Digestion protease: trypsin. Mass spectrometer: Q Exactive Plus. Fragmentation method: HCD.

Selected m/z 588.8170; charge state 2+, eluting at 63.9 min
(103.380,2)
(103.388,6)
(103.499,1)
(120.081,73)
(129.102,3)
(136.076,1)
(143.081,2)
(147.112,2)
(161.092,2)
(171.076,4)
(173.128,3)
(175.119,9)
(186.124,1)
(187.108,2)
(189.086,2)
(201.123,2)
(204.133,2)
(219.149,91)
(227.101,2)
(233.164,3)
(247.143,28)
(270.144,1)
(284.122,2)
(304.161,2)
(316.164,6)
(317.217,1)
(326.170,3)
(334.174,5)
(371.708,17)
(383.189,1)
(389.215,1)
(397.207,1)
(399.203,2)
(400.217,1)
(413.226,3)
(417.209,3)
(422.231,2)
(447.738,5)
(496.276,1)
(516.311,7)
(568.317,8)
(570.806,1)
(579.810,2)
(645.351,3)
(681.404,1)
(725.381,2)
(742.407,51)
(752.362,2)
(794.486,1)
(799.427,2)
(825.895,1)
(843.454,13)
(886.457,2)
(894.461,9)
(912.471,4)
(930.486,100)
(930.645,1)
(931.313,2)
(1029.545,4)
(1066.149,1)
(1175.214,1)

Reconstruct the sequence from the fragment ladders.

The precursor m/z of 588.8170 at charge 2+ translates to a neutral mass of 1175.619 Da.

For the y series, read from the C-terminus and start from water plus a proton (19.018):
y1 175.119: +156.101 = R
y2 304.161: +129.042 = E
y4 516.311: +212.150 = perhaps L/I + V (order unknown)
y5 645.351: +129.040 = E
y6 742.407: +97.056 = P
y7 843.454: +101.047 = T
y8 930.486: +87.032 = S
y9 1029.545: +99.059 = V
From the final y ion to the whole peptide (MH+): 147.08 = F

b series | from N-terminus | start H+ (1.007):
b2 247.143: +246.136 = perhaps F + V (order unknown)
b3 334.174: +87.031 = S

The steps fix FVSTPE(212.150 Da)ER, where a mass stands for residues that they leave open.

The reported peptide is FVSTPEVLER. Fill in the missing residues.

212.150 = VL (calculated 212.152)
Peptide mass: 1175.619 Da (calculated).

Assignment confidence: confident
Explained peaks: 930.49 = y(8) | 219.15 = a(2) | 120.08 = F immonium | 742.41 = y(6) | 247.14 = b(2) | 371.71 = y(6) 2+ | 843.45 = y(7) | 175.12 = y(1) | 516.31 = y(4) | 316.16 = b(3)-H2O | 334.17 = b(3) | 1029.55 = y(9) | 171.08 = internal-ST-H2O | 912.47 = y(8)-H2O | 413.23 = y(7)-H2O 2+ | 417.21 = b(4)-H2O | 645.35 = y(5) | 326.17 = internal-PEV | 161.09 = internal-ST-CO | 725.38 = y(6)-NH3 | 187.11 = internal-VS | 304.16 = y(2) | 227.10 = internal-PE | 189.09 = internal-ST | 422.23 = y(7) 2+ | 579.81 = prec-H2O 2+ | 400.22 = y(3)-NH3